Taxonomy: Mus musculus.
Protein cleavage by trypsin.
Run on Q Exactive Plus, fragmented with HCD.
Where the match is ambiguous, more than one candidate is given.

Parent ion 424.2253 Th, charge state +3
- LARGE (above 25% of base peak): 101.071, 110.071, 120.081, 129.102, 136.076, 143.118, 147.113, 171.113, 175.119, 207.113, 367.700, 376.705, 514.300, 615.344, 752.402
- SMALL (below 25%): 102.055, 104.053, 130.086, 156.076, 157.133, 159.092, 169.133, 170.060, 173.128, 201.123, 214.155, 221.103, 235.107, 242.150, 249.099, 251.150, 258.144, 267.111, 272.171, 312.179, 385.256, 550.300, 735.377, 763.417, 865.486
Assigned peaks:
147.113 → y1+ +K
763.417 → y6+
242.150 → b2+ +(+57.02)-AL
129.102 → y1-H2O+
130.086 → y1-NH3+
258.144 → y2-NH3+
101.071 → a1+
214.155 → a2+
102.055 → imm. E
104.053 → imm. M
110.071 → imm. H
120.081 → imm. F
Best candidate: (+57.02)-ALEHFPMLQK [speculative, 25%]; ALEH(+57.02)FPMLQK [speculative, 5%]; something unlisted [fair, 70%]
The fragments leave the site open.